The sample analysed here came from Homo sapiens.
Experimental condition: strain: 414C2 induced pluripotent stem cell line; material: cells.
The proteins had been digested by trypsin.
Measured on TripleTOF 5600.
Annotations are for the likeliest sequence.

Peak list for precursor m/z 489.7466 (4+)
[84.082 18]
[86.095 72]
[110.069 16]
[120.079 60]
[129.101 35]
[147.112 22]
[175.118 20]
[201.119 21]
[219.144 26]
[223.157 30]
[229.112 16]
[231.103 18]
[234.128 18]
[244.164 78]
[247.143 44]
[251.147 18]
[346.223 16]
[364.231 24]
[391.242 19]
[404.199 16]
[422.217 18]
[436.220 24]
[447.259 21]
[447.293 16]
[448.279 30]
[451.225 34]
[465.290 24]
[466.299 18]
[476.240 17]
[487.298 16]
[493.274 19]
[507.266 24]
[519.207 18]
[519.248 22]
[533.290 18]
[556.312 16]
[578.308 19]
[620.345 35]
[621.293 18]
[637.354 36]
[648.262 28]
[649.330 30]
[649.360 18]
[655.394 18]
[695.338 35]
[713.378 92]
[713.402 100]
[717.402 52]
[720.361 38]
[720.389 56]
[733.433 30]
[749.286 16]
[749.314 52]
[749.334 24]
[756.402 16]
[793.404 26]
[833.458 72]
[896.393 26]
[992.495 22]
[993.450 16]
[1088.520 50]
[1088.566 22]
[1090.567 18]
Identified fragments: y1 +K at 147.11 | y2 +P at 244.16 | y3 +C[Carbamidomethyl] at 404.20 | y5 +ED at 648.26 | y6 +T at 749.31 | y7 +F at 896.39 | b5 at 507.27 | b6 +A at 578.31 | b7 +A at 649.33 | b8 +A at 720.39 | b9 +L at 833.46 | y1-H2O at 129.10 | imm. L/I at 86.10 | imm. H at 110.07 | imm. F at 120.08
Best candidate: VQAHAAAALINFTEDC[Carbamidomethyl]PK
Probability correct: 0.99
Formula: C85H134N24O27S
Monoisotopic mass: 1954.9571 Da
Cleavages seen: 11 of 17
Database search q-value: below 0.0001
Source protein: Importin-5 (IPO5, O00410)
Location: 458-475
Observed mass: 1954.957 Da